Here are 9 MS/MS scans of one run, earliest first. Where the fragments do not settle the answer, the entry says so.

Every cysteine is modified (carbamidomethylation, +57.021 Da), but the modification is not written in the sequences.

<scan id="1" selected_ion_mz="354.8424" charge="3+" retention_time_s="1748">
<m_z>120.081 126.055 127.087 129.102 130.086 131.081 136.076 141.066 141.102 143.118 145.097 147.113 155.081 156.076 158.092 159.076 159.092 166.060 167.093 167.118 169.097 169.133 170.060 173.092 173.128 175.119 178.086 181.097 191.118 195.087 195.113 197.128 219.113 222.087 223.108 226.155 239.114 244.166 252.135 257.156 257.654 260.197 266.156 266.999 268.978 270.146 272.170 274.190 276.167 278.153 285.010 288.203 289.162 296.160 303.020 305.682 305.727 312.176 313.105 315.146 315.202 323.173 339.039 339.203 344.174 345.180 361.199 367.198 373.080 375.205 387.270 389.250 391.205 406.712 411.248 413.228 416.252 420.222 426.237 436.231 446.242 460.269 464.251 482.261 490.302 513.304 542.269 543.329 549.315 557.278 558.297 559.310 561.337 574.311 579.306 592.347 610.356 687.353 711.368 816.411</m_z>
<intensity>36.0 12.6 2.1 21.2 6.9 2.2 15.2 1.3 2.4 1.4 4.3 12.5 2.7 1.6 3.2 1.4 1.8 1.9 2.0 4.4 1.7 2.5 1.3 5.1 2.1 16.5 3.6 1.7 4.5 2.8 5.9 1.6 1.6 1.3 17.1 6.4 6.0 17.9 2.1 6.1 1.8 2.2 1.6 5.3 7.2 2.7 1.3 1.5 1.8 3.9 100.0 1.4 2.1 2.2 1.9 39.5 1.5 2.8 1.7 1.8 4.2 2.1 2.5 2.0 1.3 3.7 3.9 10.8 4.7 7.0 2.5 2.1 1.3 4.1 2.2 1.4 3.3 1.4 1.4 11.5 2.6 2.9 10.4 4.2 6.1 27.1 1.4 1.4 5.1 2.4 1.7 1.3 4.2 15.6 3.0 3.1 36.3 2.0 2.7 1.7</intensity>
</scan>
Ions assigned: 136.076 -> Y immonium, 158.092 -> y1-17, 159.092 -> W immonium, 175.119 -> y1, 223.108 -> a2, 344.174 -> y2-17, 361.199 -> y2, 406.712 -> y6(2+), 460.269 -> y3, 574.311 -> y4, 711.368 -> y5
Putative IDs:
#1 SYTHNVWR, probability 90%
Calculated mass: 1061.5043 Da
Precursor error: +1.0 ppm

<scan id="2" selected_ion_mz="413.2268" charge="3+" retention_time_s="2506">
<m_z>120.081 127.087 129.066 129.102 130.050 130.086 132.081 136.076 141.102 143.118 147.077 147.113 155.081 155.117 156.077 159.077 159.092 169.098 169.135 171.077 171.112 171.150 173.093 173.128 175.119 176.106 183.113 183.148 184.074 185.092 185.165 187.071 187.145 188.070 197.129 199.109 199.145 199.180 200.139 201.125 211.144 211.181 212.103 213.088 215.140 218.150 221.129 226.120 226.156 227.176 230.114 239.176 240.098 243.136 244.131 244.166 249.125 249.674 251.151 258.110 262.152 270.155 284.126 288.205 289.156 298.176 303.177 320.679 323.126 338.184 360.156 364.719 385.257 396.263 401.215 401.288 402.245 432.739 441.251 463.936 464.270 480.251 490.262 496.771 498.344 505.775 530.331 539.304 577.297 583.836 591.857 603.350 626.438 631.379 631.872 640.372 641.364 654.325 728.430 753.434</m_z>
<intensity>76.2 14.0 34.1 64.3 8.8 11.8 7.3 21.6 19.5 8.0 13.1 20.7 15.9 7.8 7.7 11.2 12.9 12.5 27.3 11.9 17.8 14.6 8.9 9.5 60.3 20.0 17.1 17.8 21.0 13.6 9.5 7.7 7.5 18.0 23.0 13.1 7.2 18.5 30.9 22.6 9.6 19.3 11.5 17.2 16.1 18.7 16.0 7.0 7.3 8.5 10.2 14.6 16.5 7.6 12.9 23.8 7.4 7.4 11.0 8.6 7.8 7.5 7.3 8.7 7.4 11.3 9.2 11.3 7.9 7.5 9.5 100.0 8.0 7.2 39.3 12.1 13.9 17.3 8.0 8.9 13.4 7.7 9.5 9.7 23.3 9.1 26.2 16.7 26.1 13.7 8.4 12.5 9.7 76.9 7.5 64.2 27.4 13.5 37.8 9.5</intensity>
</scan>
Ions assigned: 175.119 -> y1, 200.139 -> a2, 270.155 -> y4(2+), 303.177 -> y2, 320.679 -> y5(2+), 402.245 -> y3, 432.739 -> y7-17(2+), 441.251 -> y7(2+), 496.771 -> y8-18(2+), 505.775 -> y8(2+), 539.304 -> y4, 753.434 -> y6
Putative IDs:
#1 NLEQLTHVQR, probability 90%
Calculated mass: 1236.6575 Da
Precursor error: +0.9 ppm

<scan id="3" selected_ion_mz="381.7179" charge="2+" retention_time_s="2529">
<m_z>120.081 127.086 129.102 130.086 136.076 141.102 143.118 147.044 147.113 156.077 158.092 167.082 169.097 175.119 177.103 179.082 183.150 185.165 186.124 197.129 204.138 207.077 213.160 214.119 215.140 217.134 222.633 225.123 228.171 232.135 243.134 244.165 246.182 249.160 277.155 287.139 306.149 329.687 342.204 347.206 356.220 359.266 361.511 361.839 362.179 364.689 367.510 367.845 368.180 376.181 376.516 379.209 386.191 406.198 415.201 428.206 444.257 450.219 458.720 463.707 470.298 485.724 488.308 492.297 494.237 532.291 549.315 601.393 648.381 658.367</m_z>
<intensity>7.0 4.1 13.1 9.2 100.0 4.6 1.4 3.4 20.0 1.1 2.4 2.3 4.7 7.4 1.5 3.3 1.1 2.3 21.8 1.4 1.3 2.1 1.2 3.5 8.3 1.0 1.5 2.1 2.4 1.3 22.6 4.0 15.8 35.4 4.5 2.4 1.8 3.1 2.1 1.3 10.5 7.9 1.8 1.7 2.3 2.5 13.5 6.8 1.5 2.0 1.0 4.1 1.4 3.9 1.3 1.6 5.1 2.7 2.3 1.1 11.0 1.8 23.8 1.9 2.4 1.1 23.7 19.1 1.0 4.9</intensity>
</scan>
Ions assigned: 120.081 -> F immonium, 158.092 -> y1-17, 175.119 -> y1, 186.124 -> a2, 214.119 -> b2, 362.179 -> y3-17, 379.209 -> y3, 492.297 -> y4, 532.291 -> y5-17, 549.315 -> y5, 648.381 -> y6
Putative IDs:
#1 NVGLGFR, probability 90%
Calculated mass: 761.4184 Da
Precursor error: +3.7 ppm

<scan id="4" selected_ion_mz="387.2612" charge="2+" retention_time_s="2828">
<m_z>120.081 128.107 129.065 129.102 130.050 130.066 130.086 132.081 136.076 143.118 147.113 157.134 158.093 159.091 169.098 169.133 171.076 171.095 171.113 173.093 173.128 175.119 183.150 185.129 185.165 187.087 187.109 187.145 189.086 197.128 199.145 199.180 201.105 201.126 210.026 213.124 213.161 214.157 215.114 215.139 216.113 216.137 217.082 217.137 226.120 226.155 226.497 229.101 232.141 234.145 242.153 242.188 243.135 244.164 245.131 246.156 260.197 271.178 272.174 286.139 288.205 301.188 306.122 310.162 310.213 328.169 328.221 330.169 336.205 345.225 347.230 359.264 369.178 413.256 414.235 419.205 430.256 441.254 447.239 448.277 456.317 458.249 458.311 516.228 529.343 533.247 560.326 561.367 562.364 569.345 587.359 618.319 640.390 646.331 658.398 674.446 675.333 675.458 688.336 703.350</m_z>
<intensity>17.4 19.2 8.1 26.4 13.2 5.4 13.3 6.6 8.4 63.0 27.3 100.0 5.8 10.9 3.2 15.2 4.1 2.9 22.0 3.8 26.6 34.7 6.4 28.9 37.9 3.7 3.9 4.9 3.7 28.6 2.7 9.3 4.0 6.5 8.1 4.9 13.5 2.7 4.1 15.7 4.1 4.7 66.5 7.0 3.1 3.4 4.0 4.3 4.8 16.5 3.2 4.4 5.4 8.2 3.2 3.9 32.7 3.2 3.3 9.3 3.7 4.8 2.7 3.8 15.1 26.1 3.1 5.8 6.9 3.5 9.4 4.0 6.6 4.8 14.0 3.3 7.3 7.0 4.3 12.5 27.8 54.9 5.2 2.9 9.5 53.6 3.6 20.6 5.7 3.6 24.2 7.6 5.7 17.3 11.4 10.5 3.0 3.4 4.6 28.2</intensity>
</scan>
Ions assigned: 129.102 -> y1-18, 130.086 -> y1-17, 147.113 -> y1, 185.165 -> a2, 213.161 -> b2, 242.188 -> y2-18, 260.197 -> y2, 347.230 -> y3, 448.277 -> y4, 561.367 -> y5, 674.446 -> y6
Putative IDs:
#1 VLLTSIK, probability 90%
Calculated mass: 772.5058 Da
Precursor error: +2.6 ppm

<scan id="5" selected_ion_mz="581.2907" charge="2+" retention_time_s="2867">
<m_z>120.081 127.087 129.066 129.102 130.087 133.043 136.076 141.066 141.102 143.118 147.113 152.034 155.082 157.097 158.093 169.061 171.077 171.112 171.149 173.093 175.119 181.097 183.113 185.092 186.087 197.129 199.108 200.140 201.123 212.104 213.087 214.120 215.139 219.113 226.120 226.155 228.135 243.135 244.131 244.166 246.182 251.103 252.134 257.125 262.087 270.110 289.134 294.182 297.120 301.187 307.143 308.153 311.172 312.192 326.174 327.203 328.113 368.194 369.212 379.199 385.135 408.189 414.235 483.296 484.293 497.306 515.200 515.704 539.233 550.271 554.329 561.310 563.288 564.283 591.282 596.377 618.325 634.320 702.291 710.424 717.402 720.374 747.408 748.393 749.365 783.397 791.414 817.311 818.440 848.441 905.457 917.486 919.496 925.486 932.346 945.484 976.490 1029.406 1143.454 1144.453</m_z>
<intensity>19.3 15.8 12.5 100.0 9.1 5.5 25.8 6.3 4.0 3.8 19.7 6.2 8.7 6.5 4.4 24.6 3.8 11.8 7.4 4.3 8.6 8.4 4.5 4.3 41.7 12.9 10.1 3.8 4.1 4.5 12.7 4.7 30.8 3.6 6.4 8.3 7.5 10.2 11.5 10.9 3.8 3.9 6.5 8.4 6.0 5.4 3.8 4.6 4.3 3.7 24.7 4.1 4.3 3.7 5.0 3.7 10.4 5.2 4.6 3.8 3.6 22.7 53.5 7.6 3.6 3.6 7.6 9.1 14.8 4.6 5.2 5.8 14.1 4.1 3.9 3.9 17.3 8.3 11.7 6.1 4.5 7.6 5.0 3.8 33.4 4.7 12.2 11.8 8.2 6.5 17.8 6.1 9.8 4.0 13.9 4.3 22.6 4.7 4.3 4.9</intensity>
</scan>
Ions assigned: 129.102 -> y1-18, 130.087 -> y1-17, 147.113 -> y1, 158.093 -> a2, 169.061 -> b2-17, 186.087 -> b2, 246.182 -> y2, 297.120 -> b3-17, 618.325 -> y5, 749.365 -> y6, 848.441 -> y7, 976.490 -> y8
Putative IDs:
#1 NAQVMEGWVK, probability 95%
Calculated mass: 1160.5648 Da
Precursor error: +1.7 ppm

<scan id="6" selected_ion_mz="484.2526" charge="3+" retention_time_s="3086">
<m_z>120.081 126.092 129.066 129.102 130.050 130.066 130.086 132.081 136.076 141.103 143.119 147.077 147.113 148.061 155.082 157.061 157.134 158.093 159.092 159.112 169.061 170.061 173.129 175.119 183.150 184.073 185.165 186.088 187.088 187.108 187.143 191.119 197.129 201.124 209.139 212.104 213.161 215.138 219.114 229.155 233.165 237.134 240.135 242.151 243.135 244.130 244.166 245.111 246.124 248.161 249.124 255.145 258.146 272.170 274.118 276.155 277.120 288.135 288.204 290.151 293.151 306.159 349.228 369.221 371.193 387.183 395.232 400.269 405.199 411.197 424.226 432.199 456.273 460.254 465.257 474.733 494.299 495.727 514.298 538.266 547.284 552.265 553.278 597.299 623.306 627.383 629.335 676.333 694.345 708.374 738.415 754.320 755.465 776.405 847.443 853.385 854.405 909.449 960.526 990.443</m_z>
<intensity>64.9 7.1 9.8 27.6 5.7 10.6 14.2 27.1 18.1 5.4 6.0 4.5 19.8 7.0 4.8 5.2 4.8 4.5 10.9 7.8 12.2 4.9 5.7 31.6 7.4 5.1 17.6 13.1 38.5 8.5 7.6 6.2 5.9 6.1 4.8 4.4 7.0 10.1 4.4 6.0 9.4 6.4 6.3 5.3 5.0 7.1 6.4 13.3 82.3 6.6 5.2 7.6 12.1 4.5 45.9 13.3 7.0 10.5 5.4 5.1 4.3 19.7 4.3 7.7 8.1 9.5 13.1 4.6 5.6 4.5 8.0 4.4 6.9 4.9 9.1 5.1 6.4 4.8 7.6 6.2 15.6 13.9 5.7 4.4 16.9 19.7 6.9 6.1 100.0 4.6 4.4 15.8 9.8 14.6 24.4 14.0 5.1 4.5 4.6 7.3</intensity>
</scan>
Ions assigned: 120.081 -> F immonium, 158.093 -> a2, 169.061 -> b2-17, 175.119 -> y1, 186.088 -> b2, 400.269 -> y3, 424.226 -> y7(2+), 629.335 -> y5, 776.405 -> y6, 847.443 -> y7, 960.526 -> y8
Putative IDs:
#1 GQGTFIAFDNPKR, probability 95%
Calculated mass: 1449.7365 Da
Precursor error: -0.3 ppm

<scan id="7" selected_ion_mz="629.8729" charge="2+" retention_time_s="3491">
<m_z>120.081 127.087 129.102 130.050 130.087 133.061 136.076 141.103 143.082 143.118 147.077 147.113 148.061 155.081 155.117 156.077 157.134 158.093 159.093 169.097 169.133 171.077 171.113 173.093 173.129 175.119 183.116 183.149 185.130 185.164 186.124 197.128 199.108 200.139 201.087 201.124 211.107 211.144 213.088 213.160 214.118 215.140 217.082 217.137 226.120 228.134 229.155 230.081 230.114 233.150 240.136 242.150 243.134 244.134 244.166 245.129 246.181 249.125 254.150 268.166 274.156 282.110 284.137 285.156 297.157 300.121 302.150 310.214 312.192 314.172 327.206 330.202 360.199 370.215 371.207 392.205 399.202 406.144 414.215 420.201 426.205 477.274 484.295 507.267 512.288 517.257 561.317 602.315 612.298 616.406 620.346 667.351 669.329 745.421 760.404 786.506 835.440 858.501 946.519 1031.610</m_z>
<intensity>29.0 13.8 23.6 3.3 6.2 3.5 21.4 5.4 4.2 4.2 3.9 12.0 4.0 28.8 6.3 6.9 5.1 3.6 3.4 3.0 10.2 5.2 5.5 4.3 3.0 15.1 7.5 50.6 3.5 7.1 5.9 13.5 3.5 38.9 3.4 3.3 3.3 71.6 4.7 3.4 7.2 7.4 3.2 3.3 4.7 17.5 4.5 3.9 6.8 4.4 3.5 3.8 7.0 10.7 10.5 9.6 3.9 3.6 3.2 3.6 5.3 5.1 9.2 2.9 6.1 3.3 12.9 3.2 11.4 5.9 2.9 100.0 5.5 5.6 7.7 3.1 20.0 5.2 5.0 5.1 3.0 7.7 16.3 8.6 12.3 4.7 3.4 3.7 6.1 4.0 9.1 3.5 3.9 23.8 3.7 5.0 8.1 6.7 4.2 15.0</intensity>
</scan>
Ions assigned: 129.102 -> y1-18, 130.087 -> y1-17, 147.113 -> y1, 200.139 -> a2, 211.107 -> b2-17, 228.134 -> b2, 229.155 -> y2-17, 246.181 -> y2, 285.156 -> b3, 616.406 -> y6, 786.506 -> y8, 1031.610 -> y11
Putative IDs:
#1 NLGSTGITVAVVK, probability 75%

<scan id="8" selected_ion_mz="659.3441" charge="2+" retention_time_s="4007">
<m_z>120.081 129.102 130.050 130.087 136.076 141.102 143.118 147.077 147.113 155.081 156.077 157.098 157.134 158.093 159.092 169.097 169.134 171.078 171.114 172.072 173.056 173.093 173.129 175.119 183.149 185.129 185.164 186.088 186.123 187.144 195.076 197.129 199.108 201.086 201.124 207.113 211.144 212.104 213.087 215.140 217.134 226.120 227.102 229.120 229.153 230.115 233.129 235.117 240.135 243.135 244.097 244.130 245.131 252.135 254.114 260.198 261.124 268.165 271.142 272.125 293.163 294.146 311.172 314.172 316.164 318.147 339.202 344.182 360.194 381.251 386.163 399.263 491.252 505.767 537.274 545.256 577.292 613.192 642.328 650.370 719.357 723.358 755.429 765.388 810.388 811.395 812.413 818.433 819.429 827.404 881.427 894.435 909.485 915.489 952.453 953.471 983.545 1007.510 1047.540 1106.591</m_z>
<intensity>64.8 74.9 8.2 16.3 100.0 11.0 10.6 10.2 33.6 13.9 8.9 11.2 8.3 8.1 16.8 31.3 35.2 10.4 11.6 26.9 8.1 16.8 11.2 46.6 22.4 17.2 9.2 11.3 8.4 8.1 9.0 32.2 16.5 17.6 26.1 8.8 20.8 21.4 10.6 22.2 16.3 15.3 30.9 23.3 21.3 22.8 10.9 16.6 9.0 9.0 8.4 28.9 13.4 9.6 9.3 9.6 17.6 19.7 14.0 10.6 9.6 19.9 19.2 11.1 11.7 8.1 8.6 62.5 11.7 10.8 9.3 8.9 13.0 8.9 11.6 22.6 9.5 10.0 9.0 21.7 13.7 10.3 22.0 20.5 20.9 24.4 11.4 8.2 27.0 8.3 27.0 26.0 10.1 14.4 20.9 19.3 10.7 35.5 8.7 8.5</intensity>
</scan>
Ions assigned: 136.076 -> Y immonium, 158.093 -> y1-17, 175.119 -> y1, 195.076 -> b2-17, 212.104 -> b2, 293.163 -> b3-18, 294.146 -> b3-17, 311.172 -> b3, 537.274 -> y4, 650.370 -> y5, 765.388 -> y6, 894.435 -> y7, 1007.510 -> y8, 1106.591 -> y9
Putative IDs:
#1 NPVLEDIYAQR, probability 98%
Calculated mass: 1316.6725 Da
Precursor error: +0.9 ppm

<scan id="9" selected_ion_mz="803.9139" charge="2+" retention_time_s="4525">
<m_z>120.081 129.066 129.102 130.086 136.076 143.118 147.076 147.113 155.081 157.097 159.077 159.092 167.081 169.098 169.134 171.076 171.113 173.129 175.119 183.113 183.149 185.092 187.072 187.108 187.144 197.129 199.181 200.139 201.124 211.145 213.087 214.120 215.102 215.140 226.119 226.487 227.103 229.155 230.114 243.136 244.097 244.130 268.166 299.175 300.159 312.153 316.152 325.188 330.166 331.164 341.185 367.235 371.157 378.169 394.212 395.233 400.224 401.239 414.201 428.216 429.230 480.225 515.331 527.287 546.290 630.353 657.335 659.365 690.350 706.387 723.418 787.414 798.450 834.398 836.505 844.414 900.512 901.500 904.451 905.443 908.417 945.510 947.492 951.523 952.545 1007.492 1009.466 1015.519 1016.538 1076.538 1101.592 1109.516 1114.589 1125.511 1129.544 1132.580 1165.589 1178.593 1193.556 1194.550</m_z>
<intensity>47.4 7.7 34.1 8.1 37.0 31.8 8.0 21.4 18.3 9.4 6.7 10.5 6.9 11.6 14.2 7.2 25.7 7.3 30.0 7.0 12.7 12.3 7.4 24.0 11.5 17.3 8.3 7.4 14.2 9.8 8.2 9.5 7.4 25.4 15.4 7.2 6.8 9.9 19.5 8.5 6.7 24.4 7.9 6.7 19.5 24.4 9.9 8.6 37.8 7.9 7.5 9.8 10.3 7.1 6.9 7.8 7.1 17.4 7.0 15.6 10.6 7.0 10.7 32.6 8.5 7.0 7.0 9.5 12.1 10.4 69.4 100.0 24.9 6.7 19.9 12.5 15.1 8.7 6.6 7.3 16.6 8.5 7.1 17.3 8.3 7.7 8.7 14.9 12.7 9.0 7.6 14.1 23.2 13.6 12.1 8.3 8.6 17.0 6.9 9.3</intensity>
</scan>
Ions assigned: 136.076 -> Y immonium, 175.119 -> y1, 187.144 -> a2, 197.129 -> b2-18, 215.140 -> b2, 312.153 -> b3-18, 316.152 -> internal TDV, 330.166 -> b3, 378.169 -> internal DVY, 394.212 -> y7(2+), 401.239 -> a4, 429.230 -> b4, 480.225 -> y4, 690.350 -> y6, 787.414 -> y7, 900.512 -> y8, 1015.519 -> y9, 1178.593 -> y10
Putative IDs:
#1 LTDVYDLPPLMSSR, probability 98%
Calculated mass: 1605.8072 Da
Precursor error: +3.7 ppm
From protein: Nuclear GTP-binding protein nug1 (NUG1, A0ABP0B7F9)
Position in protein: 462-475

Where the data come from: The biological material was derived from Sporothrix sp. Protein cleavage by trypsin. The instrument in this experiment was Orbitrap Exploris 480; ions were fragmented by HCD.